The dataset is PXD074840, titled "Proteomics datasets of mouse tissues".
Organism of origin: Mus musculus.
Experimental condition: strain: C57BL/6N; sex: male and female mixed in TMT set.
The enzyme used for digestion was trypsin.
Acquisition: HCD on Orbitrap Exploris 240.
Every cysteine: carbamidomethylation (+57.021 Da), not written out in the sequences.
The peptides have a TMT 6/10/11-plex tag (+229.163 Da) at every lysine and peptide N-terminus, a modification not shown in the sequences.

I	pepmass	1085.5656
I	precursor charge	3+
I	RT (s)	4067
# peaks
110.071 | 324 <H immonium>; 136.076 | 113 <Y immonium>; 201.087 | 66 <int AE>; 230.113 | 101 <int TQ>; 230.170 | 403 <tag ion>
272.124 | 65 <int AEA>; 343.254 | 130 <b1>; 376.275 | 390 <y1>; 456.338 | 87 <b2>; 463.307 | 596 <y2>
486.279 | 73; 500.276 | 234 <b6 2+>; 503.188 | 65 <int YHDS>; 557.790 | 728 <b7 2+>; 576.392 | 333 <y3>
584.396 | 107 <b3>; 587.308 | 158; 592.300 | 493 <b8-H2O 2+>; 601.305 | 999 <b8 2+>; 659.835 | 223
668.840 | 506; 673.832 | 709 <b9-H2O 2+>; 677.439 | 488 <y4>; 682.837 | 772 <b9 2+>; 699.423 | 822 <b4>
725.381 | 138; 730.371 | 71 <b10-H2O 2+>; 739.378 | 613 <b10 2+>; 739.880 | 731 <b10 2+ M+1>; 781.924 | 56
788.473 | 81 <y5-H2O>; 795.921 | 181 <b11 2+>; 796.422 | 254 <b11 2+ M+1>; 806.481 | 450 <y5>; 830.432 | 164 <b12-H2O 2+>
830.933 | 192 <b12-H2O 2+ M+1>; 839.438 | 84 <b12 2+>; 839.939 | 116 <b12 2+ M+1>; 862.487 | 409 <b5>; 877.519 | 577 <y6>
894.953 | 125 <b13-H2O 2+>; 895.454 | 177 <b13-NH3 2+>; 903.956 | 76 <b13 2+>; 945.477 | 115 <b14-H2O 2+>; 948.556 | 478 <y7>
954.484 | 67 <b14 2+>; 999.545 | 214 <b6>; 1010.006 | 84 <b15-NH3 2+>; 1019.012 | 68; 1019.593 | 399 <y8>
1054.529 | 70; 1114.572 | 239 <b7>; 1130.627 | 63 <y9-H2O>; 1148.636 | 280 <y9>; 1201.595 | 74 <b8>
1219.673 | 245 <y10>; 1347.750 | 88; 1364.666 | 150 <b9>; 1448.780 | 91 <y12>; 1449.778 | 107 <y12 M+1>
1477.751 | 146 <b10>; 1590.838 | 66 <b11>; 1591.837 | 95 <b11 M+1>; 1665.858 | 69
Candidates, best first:
1. LLQDYHDSYLLSETQAEAAAETLSK (confidence 99%)
Chemical formula: C138[13C]8H230N32[15N]2O49
Mass error: -0.3 ppm
Share of listed intensity explained: 91%
Bonds covered: 24 of 24
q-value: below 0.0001
Protein: Glutaminase liver isoform, mitochondrial (Gls2, Q571F8)
Residues: 571-595
Organism: Mus musculus
Measured neutral mass: 3253.675 Da
Order not shown by the fragments: none